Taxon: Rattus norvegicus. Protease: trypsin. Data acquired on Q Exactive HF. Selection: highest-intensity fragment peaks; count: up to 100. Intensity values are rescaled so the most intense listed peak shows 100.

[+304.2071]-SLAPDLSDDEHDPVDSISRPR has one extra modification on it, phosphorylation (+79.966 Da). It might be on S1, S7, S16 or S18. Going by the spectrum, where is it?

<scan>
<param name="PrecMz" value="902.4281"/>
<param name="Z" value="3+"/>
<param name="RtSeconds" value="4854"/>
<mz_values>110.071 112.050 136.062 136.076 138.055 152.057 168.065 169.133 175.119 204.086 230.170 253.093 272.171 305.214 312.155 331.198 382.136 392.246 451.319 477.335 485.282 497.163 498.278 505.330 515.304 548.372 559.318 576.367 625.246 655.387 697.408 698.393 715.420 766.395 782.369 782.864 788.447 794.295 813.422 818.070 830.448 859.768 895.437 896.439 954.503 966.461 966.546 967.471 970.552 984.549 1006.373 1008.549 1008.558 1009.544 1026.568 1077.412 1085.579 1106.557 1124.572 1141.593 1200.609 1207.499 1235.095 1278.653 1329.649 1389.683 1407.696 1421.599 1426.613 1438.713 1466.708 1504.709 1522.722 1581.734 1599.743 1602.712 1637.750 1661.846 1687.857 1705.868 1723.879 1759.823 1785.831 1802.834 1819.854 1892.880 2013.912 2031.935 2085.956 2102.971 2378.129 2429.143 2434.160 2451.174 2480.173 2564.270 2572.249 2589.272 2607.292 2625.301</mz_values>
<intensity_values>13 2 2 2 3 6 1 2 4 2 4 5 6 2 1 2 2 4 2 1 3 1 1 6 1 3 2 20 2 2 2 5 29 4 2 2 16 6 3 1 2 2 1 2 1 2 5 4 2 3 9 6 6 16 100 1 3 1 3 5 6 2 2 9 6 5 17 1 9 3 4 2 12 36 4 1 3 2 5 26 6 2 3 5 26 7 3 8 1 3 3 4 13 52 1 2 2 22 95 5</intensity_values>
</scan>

For b(2)+ at 505.330, b(3)+ at 576.367 and b(5)+ at 788.447, S7 gives a match and placement on S1 gives none. Evidence: y(6)+ at 715.420, y(9)+ at 1026.568 and y(12)+ at 1407.696. Fits S7. Does not fit S16. S7, not S18, is consistent with y(6)+ at 715.420, y(9)+ at 1026.568 and y(12)+ at 1407.696. Site: S7. Peptide: [+304.2071]-SLAPDLS[+79.9663]DDEHDPVDSISRPR.

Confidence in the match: very high, 99%
Ions assigned: {"y(1)+": 175.119, "y(2)+": 272.171, "y(4)+": 515.304, "y(6)+": 715.420, "y(7)+": 830.448, "y(9)+": 1026.568, "y(10)+": 1141.593, "y(11)+": 1278.653, "y(12)+": 1407.696, "y(13)+": 1522.722, "y(14)+": 1637.750, "b(1)+": 392.246, "b(2)+": 505.330, "b(3)+": 576.367, "b(5)+": 788.447, "y(4)-NH3+": 498.278, "y(6)-H2O+": 697.408, "y(6)-NH3+": 698.393, "y(7)-NH3+": 813.422, "y(9)-H2O+": 1008.558, "y(9)-NH3+": 1009.544, "y(10)-NH3+": 1124.572, "y(12)-H2O+": 1389.683, "y(13)-H2O+": 1504.709, "y(16)-H3PO4+": 1819.854, "y(18)-H3PO4+": 2031.935, "y(19)-H3PO4+": 2102.971, "b(7)-H3PO4+": 970.552, "b(8)-H3PO4+": 1085.579, "b(9)-H3PO4+": 1200.609, "b(10)-H3PO4+": 1329.649, "b(11)-H3PO4+": 1466.708, "b(12)-H3PO4+": 1581.734, "b(15)-H3PO4+": 1892.880, "a(2)+": 477.335, "a(3)+": 548.372, "int HD": 253.093, "int DPV": 312.155, "int DEH": 382.136, "int DDEH": 497.163, "imm(H)": 110.071, "intact tag": 305.214}